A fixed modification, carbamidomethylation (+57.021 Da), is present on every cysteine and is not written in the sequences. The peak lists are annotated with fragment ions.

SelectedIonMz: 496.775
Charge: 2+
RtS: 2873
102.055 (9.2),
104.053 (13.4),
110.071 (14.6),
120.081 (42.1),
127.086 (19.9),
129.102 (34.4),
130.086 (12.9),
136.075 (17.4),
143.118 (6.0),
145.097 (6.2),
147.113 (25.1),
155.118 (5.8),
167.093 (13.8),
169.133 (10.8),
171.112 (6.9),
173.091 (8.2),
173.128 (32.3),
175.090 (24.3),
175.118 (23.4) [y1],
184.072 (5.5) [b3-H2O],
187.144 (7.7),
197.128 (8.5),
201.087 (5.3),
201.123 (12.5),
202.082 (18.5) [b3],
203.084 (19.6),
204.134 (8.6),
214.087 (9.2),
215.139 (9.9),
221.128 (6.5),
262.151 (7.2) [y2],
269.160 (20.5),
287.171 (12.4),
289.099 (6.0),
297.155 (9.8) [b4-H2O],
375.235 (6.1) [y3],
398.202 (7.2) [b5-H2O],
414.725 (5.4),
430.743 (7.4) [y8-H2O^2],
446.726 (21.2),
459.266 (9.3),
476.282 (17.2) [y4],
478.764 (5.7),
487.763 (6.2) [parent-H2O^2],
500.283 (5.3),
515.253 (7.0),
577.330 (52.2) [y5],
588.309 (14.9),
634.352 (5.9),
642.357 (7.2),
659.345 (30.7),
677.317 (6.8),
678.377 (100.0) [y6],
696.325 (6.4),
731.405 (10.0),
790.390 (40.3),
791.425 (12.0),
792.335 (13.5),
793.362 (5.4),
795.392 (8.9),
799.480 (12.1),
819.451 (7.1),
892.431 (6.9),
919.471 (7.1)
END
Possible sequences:
#1 GGSLTTTISR (almost certain, 99%)
PTMs: none
Share of listed intensity explained: 28%
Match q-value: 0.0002
Neutral mass: 991.535 Da
Stretches of unproven order: G1-S3

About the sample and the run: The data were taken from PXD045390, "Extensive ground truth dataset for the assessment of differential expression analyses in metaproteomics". The peptides come from proteins digested with trypsin. Acquisition details: instrument Orbitrap Exploris 480, fragmentation HCD.